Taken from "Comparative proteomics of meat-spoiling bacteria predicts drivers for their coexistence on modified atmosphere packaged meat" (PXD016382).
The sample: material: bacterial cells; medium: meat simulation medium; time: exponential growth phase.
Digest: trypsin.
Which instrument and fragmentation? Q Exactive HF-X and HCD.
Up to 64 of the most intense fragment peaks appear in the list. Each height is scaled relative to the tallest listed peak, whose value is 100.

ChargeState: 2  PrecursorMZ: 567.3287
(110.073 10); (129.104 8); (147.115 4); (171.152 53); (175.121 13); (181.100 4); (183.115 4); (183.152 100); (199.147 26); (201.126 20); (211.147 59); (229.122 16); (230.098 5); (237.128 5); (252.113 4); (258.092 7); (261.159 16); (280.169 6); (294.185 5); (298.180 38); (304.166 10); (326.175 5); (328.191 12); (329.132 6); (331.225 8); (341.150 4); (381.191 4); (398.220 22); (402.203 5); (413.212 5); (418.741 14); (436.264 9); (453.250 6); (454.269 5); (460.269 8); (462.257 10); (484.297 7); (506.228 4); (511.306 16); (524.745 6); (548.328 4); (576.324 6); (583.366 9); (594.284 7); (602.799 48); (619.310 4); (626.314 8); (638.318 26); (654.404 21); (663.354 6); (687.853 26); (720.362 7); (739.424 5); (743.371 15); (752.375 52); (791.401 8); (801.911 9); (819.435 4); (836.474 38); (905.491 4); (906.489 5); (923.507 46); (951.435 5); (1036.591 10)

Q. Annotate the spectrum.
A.
- y1, 147.115
- y2, 261.159
- y3, 398.220
- y4, 511.306
- y6, 739.424
- y7, 836.474
- y7²⁺, 418.741
- y8, 923.507
- y8²⁺, 462.257
- y9, 1036.591
- b2, 211.147
- b3, 298.180
- y1-H2O, 129.104
- y3-NH3, 381.191
- y8-H2O, 905.491
- y8-NH3, 906.489
- y8-H2O²⁺, 453.250
- b3-H2O, 280.169
- a2, 183.152
- internal-LS-H2O, 183.115
- internal-LS, 201.126
- internal-LD, 229.122
- internal-HN, 252.113
- internal-PLD, 326.175
- internal-SPLD, 413.212
- internal-PLDIH, 576.324
- imm H, 110.073

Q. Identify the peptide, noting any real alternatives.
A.
#1 PLSPLDIHNK, secure

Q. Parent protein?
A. Cell-division initiation protein (divIVA, A0A2X0QMI4, Brochothrix thermosphacta), residues 2 to 11; number of other genes with the same peptide: 1.

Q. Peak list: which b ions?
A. b2 and b3.

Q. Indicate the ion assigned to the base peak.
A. For m/z 183.152, the assignment is a2: the first 2 residues (PL), charge 1+, minus CO.